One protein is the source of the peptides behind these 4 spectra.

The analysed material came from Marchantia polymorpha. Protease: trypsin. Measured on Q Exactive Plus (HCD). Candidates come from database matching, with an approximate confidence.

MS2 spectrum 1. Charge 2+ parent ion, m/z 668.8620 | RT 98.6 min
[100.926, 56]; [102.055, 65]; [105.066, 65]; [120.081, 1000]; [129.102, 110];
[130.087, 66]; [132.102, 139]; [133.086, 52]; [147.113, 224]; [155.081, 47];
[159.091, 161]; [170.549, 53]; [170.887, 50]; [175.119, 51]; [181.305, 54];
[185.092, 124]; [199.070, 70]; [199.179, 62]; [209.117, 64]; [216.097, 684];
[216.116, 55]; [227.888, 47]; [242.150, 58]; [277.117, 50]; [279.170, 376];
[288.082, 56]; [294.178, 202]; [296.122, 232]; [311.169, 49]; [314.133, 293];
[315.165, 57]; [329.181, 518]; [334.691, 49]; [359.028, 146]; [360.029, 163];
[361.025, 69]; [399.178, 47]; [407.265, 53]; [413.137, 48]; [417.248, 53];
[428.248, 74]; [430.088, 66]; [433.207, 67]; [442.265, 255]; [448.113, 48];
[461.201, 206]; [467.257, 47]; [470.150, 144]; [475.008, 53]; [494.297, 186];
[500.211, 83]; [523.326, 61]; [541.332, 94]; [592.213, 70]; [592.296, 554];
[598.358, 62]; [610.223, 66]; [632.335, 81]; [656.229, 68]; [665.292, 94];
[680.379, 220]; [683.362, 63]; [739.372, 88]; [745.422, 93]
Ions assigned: {"y1 +L": 132.102, "y2 +F": 279.170, "y5 +PSE": 592.296, "y6 +F": 739.372, "b2 +SQ": 216.097, "b3 +I": 329.181, "b4 +L": 442.265, "b5 +V": 541.332, "b6 +G": 598.358, "b7 +F": 745.422, "b2-NH3": 199.070, "b3-H2O": 311.169, "b5-H2O": 523.326, "int PS": 185.092, "int QI": 242.150, "int EF": 277.117, "int PSE-H2O": 296.122, "int PSE": 314.133, "int LVGF": 417.248, "int FPSE": 461.201, "Imm-E": 102.055, "Imm-F": 120.081}
Possible identities:
1. SQILVGFPSEFL (confidence 99%)

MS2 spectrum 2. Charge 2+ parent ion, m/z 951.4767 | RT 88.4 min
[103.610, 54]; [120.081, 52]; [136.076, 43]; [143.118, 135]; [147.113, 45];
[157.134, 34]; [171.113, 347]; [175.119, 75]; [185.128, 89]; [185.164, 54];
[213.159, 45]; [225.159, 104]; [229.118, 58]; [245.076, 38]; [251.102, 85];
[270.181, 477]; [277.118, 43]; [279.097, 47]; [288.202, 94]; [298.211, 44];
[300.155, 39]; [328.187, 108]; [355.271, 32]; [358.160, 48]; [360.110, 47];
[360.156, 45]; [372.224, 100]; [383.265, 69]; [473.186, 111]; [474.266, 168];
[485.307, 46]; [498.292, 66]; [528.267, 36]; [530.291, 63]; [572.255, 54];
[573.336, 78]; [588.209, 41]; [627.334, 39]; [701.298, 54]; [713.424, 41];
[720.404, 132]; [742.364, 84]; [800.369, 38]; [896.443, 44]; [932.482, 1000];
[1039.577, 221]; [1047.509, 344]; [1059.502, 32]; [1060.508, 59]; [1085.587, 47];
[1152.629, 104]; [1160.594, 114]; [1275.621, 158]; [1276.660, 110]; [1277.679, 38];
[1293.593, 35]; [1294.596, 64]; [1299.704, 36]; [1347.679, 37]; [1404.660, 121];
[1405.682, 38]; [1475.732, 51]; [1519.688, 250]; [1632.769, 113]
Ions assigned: {"y1 +R": 175.119, "y2 +I": 288.202, "y4 +GE": 474.266, "y5 +V": 573.336, "y6 +F": 720.404, "y8 +PD": 932.482, "y9 +D": 1047.509, "y10 +L": 1160.594, "y11 +D": 1275.621, "y12 +E": 1404.660, "y13 +D": 1519.688, "y14 +L": 1632.769, "b2 +AV": 171.113, "b3 +V": 270.181, "b4 +L": 383.265, "b5 +D": 498.292, "b6 +E": 627.334, "b7 +D": 742.364, "a2": 143.118, "a4": 355.271, "int VL-CO": 185.164, "int VL": 213.159, "int LD": 229.118, "int DE": 245.076, "int GEI": 300.155, "int VLD": 328.187, "int LDE": 358.160, "int PDF": 360.156, "int LDED": 473.186, "Imm-F": 120.081}
Possible identities:
1. AVVLDEDLDPDFVGEIR (confidence 99%)

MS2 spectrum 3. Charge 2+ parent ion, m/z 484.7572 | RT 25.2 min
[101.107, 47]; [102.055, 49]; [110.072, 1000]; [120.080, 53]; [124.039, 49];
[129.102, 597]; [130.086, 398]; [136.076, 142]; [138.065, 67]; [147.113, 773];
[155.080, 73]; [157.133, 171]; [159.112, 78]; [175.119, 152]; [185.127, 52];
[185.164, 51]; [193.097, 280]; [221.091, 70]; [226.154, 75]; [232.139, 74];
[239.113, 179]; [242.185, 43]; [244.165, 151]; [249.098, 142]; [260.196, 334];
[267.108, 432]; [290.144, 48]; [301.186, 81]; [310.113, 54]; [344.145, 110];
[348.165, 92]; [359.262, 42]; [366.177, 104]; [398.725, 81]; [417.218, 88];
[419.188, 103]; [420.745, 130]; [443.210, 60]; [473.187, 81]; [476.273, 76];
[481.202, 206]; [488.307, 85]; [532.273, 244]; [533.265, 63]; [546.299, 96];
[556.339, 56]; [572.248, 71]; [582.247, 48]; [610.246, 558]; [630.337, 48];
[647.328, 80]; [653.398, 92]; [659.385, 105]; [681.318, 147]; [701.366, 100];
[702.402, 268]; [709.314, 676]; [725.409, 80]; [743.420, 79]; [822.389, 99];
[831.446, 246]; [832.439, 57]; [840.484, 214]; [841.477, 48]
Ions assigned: {"y1 +K": 147.113, "y2 +I": 260.196, "y3 +V": 359.262, "y4 +E": 488.307, "y6 +VD": 702.402, "y7 +E": 831.446, "b2 +HE": 267.108, "b3 +V": 366.177, "b4 +D": 481.202, "b5 +E": 610.246, "b6 +V": 709.314, "y1-H2O": 129.102, "y1-NH3": 130.086, "y2-H2O": 242.185, "b2-H2O": 249.098, "b3-H2O": 348.165, "a2": 239.113, "a5": 582.247, "a6": 681.318, "int EVD": 344.145, "int VDEV": 443.210, "int EVDE": 473.187, "Imm-K": 101.107, "Imm-E": 102.055, "Imm-H": 110.072}
Possible identities:
1. HEVDEVIK (confidence 99%)

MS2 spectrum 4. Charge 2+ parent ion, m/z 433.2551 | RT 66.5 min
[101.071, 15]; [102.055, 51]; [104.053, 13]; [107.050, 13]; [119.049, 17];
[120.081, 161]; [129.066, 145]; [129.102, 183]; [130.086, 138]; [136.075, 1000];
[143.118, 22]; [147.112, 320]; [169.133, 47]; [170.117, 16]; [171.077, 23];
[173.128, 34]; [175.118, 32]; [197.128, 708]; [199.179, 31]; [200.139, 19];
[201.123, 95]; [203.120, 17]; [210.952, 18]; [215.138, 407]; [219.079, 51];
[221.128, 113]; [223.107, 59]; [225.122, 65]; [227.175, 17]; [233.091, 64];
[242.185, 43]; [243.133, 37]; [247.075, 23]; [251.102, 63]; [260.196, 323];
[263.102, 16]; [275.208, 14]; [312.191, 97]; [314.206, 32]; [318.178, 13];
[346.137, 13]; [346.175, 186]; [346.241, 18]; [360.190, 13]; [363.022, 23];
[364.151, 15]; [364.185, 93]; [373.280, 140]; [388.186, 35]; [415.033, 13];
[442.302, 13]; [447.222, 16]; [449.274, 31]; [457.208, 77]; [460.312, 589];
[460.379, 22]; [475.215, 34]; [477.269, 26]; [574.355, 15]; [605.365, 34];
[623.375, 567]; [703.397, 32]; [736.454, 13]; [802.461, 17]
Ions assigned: {"y1 +K": 147.112, "y2 +L": 260.196, "y3 +L": 373.280, "y4 +S": 460.312, "y5 +Y": 623.375, "y5++": 312.191, "y6 +I": 736.454, "b2 +EI": 243.133, "y1-H2O": 129.102, "y1-NH3": 130.086, "y2-H2O": 242.185, "y4-H2O": 442.302, "y5-H2O": 605.365, "b2-H2O": 225.122, "b3-H2O": 388.186, "b4-H2O": 475.215, "a1": 102.055, "a2": 215.138, "int SL-CO": 173.128, "int LL-CO": 199.179, "int SL": 201.123, "int YS-CO": 223.107, "int LL": 227.175, "int YS-H2O": 233.091, "int YS": 251.102, "int SLL": 314.206, "int IYS-H2O": 346.175, "int IYS": 364.185, "int IYSL": 477.269, "Imm-Y": 136.075}
Possible identities:
1. EIYSLLK (confidence 99%)

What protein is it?
Nuclear pore complex protein Nup205 (AXG93_977s1120, A0A176WBF7).